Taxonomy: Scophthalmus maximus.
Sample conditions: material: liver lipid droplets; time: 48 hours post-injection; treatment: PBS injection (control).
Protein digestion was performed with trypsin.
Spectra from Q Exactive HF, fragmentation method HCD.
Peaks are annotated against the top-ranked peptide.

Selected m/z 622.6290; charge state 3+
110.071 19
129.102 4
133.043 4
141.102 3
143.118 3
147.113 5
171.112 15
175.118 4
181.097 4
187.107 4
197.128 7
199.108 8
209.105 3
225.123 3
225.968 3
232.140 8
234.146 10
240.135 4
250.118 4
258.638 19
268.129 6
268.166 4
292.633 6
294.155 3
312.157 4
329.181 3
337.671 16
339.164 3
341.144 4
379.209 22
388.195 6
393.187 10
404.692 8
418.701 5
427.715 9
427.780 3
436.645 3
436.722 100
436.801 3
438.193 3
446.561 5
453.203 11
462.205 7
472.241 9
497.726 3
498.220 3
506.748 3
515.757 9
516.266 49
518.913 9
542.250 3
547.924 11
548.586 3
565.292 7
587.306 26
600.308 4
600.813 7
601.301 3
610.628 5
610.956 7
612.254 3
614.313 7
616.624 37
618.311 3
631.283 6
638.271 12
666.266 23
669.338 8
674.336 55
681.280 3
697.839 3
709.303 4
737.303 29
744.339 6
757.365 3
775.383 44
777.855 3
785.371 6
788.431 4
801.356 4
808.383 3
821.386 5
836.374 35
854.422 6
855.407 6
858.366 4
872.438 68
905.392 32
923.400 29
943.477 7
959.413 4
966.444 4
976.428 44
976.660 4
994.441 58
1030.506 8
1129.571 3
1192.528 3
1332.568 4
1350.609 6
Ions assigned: {"y8(2+)": 436.722, "y8": 872.438, "b10": 994.441, "y6": 674.336, "y4": 516.266, "y7": 775.383, "b10-H2O": 976.428, "prec-H2O(3+)": 616.624, "b8": 836.374, "b9-H2O": 905.392, "b9": 923.400, "b7": 737.303, "y5": 587.306, "b6": 666.266, "y3": 379.209, "y4(2+)": 258.638, "immonium H": 110.071, "y6(2+)": 337.671, "int. AV": 171.112, "a6": 638.271, "b9-H2O(2+)": 453.203, "y16(3+)": 547.924, "y15(3+)": 518.913, "y10(2+)": 515.757, "y9(2+)": 472.241, "y8-H2O(2+)": 427.715, "y10": 1030.506, "int. PT": 199.108, "y2": 232.140, "y13(2+)": 669.338, "y9": 943.477, "y11(2+)": 565.292, "a2": 197.128, "b9(2+)": 462.205, "y12(2+)": 600.813, "y8-H2O": 854.422, "y7(2+)": 388.195, "b13-H2O(2+)": 631.283, "b15(2+)": 744.339, "y8-NH3": 855.407, "b14": 1350.609, "y16(2+)": 821.386, "b3": 312.157, "int. PT-H2O": 181.097, "immonium C(cam)": 133.043, "y1": 175.118, "a7": 709.303, "a10": 966.444, "int. VS": 187.107, "int. HA": 209.105, "y11": 1129.571, "y7-H2O": 757.365, "b10(2+)": 497.726, "y15(2+)": 777.855, "y14(2+)": 697.839, "b12": 1192.528, "y5(2+)": 294.155, "int. AV-CO": 143.118, "int. AVSA": 329.181, "y10-H2O(2+)": 506.748, "b2": 225.123}
Top candidate: (pyro)-QLSC(cam)GHAVSAPTSAHFGR 99%
PTMs: cyclisation to pyroglutamate on the N-terminus and carbamidomethylation on C4
Share of listed intensity explained: 85%
Bond coverage: 16 of 17
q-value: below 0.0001
Observed mass: 1864.865 Da